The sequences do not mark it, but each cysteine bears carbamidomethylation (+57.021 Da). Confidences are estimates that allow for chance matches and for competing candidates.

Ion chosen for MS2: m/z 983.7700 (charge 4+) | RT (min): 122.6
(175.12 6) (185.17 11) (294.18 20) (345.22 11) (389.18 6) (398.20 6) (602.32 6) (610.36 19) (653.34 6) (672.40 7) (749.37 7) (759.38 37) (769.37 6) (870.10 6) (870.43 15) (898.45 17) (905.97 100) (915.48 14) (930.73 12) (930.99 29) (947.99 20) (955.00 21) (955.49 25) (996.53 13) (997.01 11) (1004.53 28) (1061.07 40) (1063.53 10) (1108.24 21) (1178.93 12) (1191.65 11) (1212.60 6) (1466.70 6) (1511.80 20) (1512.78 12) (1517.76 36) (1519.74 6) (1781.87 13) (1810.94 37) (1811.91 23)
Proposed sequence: LVKGPDPSSPAFRIEDANLIPPVPDDKFQDLVDAVR as its M+1 isotope
ID confidence: 0.90
Modifications: none
Theoretical neutral mass: 3930.0527 Da
Matched intensity: 59%
Cleavages seen: 10 of 35
Source protein: Thrombospondin-1 (THBS1, P07996)
Order not shown by the fragments: L1-D6, P7-N18, P21-V23, P24-D25, D26-F28, Q29-D30, L31-D33, A34-V35
Marked peaks:
mz,ion
175.12,y1
345.22,y3
672.40,y6
915.48,y8
653.34,y11^2
1517.76,y13
759.38,y13^2
1810.94,y16
905.97,y16^2
610.36,b6
947.99,b18^2
1004.53,b19^2
1061.07,b20^2
898.45,y8-NH3
185.17,a2
294.18,int. PPV
398.20,int. KGPD

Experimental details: The sample was taken from Homo sapiens. Sample conditions: material: monocyte culture supernatant (secretome); method: SDS-PAGE in-gel digest, nanoLC-MS/MS Q Exactive HCD, label-free. Protein cleavage by trypsin. Spectra were acquired by HCD fragmentation.